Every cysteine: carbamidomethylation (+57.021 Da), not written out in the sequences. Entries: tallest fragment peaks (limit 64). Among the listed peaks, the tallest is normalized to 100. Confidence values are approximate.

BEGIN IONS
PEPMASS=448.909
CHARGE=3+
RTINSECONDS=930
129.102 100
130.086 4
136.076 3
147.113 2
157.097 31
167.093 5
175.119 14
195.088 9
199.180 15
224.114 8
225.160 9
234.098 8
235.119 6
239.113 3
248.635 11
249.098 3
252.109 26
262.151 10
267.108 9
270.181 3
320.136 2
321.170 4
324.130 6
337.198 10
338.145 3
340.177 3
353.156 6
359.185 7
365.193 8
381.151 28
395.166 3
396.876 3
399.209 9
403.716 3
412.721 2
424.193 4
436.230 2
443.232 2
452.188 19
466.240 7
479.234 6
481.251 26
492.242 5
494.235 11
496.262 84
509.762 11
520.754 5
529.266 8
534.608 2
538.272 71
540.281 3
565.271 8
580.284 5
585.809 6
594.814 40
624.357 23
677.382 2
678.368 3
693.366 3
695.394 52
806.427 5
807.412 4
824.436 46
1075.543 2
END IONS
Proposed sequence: (carb)-IIGGHEAKPHSR [0.99]
PTMs: carbamylation on the N-terminus | Intensity explained: 84% | Cleavages seen: 11 of 11 | Observed mass: 1343.705 Da | Residues whose order the peaks leave open: none
Ions assigned: [(129.102, "a1"), (157.097, "b1"), (167.093, "int GH-CO"), (175.119, "y1"), (195.088, "int GH"), (235.119, "int PH"), (239.113, "int HE-CO"), (248.635, "y4^2"), (249.098, "int HE-H2O"), (252.109, "int GGH"), (262.151, "y2"), (267.108, "int HE"), (270.181, "b2"), (320.136, "int HEA-H2O"), (324.130, "int GHE"), (338.145, "int HEA"), (340.177, "y9^3"), (359.185, "y10^3"), (365.193, "int IGGH"), (381.151, "int GGHE"), (395.166, "int GHEA"), (396.876, "y11^3"), (399.209, "y3"), (403.716, "y7-H2O^2"), (412.721, "y7^2"), (443.232, "precursor-NH3^3"), (466.240, "int HEAK"), (479.234, "y4-NH3"), (481.251, "y8^2"), (496.262, "y4"), (509.762, "y9^2"), (529.266, "y10-H2O^2"), (538.272, "y10^2"), (585.809, "b11^2"), (594.814, "y11^2"), (624.357, "y5"), (677.382, "y6-H2O"), (678.368, "y6-NH3"), (695.394, "y6"), (806.427, "y7-H2O"), (807.412, "y7-NH3"), (824.436, "y7"), (1075.543, "y10")]

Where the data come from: Species sampled: Homo sapiens. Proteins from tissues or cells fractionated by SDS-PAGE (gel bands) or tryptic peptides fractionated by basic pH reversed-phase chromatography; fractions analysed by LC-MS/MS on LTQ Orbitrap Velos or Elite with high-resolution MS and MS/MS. The sample: clinical group: histologically normal; time: adult; material: natural killer cells; extract: basic reversed-phase peptide fractionation; method: basic reversed-phase fractionation, LTQ Orbitrap Elite; fraction: 25. MS2 fragmentation method: HCD.